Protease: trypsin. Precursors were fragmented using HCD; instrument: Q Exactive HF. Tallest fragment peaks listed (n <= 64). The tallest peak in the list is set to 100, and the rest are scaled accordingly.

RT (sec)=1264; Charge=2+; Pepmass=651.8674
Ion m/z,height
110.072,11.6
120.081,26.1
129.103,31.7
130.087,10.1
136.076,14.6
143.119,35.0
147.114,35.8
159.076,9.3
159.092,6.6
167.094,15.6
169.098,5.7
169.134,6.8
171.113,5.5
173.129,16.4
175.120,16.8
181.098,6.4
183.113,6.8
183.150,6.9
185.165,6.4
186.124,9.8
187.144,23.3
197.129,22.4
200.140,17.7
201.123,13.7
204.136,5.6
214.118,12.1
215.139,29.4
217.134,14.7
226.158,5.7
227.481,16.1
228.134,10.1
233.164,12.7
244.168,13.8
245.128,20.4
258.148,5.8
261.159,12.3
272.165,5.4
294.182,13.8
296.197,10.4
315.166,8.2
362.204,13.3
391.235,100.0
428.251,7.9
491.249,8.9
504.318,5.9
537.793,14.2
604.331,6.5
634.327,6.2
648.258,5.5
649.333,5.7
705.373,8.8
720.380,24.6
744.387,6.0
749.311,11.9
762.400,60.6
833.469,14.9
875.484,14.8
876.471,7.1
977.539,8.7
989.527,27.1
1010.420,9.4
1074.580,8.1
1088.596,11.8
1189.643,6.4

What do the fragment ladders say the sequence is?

Precursor: m/z 651.8674; charge: 2+; neutral mass: 1301.720 Da.

The y ions, taken from the C-terminus, build up from water plus a proton (19.018):
y1 147.114: +128.096 = K
y? 362.204: +215.090 = a gap consistent with N + T, or Q + S
y? 491.249: +129.045 = E
y? 604.331: +113.082 = L/I
y? 705.373: +101.042 = T
y? 762.400: +57.027 = G
y? 875.484: +113.084 = L/I
y? 989.527: +114.043 = N
y? 1088.596: +99.069 = V
y? 1189.643: +101.047 = T
The whole peptide (MH+) lies 113.08 above the last y ion, matching L/I

b ladder as read from the N-terminus, with a proton (1.007) as the base:
b2 215.139: +214.132 = a gap consistent with L/I + T
b4 428.251: +213.112 = a gap consistent with G + R, or N + V

Result: LTVNLGTLE{215.090}K, incomplete where a mass is shown. L = Leu or Ile.

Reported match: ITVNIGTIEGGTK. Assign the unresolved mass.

The gap of 215.090 is GGT, calculated 215.091.
The whole peptide comes to 1301.719 Da, against 1301.720 measured.

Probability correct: 99%
Assignments: 129.103: y1-18 | 130.087: y1-17 | 147.114: y1 | 187.144: a2 | 197.129: b2-18 | 215.139: b2 | 296.197: b3-18 | 315.166: int(TVN) | 362.204: y4 | 428.251: b4 | 491.249: y5 | 604.331: y6 | 705.373: y7 | 744.387: y8-18 | 762.400: y8 | 875.484: y9 | 989.527: y10 | 1088.596: y11 | 1189.643: y12